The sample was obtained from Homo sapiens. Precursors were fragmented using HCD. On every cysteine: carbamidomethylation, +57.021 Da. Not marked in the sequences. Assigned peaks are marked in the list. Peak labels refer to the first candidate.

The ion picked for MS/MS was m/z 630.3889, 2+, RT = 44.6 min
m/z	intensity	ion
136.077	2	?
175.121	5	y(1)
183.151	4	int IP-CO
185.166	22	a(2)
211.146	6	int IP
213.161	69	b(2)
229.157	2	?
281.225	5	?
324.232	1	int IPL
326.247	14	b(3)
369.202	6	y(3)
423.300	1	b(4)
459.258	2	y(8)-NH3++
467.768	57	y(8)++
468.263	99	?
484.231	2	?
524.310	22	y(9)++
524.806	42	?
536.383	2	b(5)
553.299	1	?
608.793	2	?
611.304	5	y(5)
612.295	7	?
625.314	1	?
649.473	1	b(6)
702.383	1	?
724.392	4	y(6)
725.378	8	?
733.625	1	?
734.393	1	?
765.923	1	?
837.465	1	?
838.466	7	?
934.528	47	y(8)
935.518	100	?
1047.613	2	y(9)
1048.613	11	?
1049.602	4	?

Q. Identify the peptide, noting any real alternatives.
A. LVIPLIQNGHR (confidence 99%)

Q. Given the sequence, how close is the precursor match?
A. Since the calculated m/z is 630.3828, the error works out to +9.7 ppm.

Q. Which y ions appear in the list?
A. y1, y3, y5, y6, y8 and y9.

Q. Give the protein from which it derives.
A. G-patch domain and KOW motifs-containing protein (GPKOW, Q92917), residues 69 to 79.

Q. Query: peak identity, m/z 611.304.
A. For m/z 611.304, the assignment is y(5): the last 5 residues (QNGHR), charge 1+.